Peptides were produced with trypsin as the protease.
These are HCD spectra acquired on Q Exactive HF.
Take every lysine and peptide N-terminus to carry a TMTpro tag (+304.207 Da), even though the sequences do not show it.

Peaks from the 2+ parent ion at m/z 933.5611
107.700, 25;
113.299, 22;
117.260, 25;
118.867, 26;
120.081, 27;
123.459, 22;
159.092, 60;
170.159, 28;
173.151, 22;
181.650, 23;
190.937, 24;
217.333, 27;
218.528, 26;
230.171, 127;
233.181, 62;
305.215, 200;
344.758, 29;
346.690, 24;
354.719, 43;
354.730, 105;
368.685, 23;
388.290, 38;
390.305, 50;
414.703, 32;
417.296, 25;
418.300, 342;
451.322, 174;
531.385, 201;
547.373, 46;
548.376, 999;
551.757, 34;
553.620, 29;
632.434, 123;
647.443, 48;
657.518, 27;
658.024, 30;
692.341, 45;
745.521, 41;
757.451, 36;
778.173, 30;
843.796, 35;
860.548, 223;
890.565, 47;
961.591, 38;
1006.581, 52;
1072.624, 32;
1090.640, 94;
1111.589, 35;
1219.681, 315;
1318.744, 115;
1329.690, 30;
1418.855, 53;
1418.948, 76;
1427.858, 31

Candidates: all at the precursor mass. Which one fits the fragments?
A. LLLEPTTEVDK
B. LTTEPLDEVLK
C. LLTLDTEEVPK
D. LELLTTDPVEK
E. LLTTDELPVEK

C - LLTLDTEEVPK.

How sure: firm
Annotated peaks: 305.215: cleaved tag; 390.305: a1; 418.300: b1; 451.322: y1; 531.385: b2; 548.376: y2; 632.434: b3; 647.443: y3; 745.521: b4; 860.548: b5; 961.591: b6; 1006.581: y6; 1072.624: b7-H2O; 1090.640: b7; 1219.681: b8; 1318.744: b9